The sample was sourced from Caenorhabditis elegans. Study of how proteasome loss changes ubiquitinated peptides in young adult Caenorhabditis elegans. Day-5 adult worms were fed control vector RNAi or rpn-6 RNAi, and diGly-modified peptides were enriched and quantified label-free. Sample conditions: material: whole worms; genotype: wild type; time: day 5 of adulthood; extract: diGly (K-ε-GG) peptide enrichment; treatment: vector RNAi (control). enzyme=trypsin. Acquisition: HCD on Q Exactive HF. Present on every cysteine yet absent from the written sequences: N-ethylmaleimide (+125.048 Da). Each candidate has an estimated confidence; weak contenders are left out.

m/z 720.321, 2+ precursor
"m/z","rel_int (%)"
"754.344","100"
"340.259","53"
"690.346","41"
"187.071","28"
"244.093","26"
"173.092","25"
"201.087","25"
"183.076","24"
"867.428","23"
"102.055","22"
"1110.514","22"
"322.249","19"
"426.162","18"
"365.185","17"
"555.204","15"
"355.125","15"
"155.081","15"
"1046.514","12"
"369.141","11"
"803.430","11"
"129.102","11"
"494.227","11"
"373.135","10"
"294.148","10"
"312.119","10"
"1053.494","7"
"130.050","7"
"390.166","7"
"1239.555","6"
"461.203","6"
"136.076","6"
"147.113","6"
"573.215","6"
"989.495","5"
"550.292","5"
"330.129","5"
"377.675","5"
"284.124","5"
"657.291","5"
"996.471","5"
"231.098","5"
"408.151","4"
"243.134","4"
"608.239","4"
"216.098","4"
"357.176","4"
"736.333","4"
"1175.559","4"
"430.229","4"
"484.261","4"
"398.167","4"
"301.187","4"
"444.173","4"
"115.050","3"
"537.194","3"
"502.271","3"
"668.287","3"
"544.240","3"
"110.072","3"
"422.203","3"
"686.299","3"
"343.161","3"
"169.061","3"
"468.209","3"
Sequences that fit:
  EAEGGELPYEAM(+15.99)K: 99%
Mods: oxidation on M12 | Theoretical neutral mass: 1438.6286 Da | Share of listed intensity explained: 78% | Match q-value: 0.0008 | Protein's organism: Caenorhabditis elegans | Residues whose order the peaks leave open: E1-A2
Assignments: [(102.06, "a1"), (115.05, "int GG"), (129.10, "y1-H2O"), (136.08, "Imm-Y"), (147.11, "y1"), (169.06, "int EG-H2O"), (173.09, "a2"), (183.08, "b2-H2O"), (187.07, "int EG"), (201.09, "b2"), (243.13, "int EL"), (244.09, "int EGG"), (294.15, "y2"), (301.19, "y3-CH4SO"), (312.12, "b3-H2O"), (330.13, "b3"), (357.18, "int GGEL"), (365.19, "y3"), (369.14, "b4-H2O"), (373.14, "int EGGE"), (377.68, "y6²⁺"), (390.17, "int PYE"), (426.16, "b5-H2O"), (430.23, "y4-CH4SO"), (444.17, "b5"), (461.20, "int PYEA"), (494.23, "y4"), (555.20, "b6-H2O"), (573.22, "b6"), (608.24, "int PYEAM(+15.99)"), (657.29, "y5"), (668.29, "b7-H2O"), (686.30, "b7"), (690.35, "y6-CH4SO"), (736.33, "y6-H2O"), (754.34, "y6"), (803.43, "y7-CH4SO"), (867.43, "y7"), (989.50, "y9-CH4SO"), (996.47, "y8"), (1046.51, "y10-CH4SO"), (1053.49, "y9"), (1110.51, "y10"), (1175.56, "y11-CH4SO"), (1239.56, "y11")]